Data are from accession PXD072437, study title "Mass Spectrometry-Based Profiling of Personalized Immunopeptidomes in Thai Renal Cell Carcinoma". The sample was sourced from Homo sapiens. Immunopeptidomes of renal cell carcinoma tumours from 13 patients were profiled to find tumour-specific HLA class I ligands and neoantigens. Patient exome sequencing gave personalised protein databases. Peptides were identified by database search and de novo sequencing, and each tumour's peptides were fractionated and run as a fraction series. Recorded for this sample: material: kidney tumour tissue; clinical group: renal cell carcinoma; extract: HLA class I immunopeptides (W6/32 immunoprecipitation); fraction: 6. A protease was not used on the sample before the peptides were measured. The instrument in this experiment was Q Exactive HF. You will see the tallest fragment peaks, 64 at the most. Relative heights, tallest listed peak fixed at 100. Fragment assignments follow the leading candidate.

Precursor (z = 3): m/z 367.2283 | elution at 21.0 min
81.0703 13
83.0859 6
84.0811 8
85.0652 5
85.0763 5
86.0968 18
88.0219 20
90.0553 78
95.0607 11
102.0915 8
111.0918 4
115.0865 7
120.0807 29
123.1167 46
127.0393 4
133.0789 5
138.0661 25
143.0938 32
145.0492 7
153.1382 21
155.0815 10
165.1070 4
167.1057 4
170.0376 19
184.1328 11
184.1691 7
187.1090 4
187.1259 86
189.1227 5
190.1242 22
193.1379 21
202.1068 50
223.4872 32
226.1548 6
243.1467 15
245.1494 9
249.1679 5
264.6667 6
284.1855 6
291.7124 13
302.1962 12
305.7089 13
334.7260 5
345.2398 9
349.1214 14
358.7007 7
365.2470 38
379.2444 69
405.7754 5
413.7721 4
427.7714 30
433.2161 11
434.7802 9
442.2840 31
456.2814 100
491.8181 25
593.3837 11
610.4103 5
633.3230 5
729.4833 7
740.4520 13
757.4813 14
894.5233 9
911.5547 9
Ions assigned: 86.0968 (imm(L/I)) | 90.0553 (y(1)) | 120.0807 (imm(F)) | 189.1227 (y(2)) | 249.1679 (b(4) 2+) | 305.7089 (b(5) 2+) | 379.2444 (b(6) 2+) | 427.7714 (b(7) 2+) | 456.2814 (b(8) 2+) | 593.3837 (b(5)-NH3) | 610.4103 (b(5)) | 729.4833 (a(6)) | 740.4520 (b(6)-NH3) | 757.4813 (b(6)) | 894.5233 (b(8)-NH3) | 911.5547 (b(8))
Possible peptides:
#1 RRLALFPGVA	near certain
Molecular formula: C51H86N16O11; Intensity explained: 36%; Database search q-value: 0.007; Precursor neutral mass: 1098.663 Da; Residues whose order the peaks leave open: R1-A4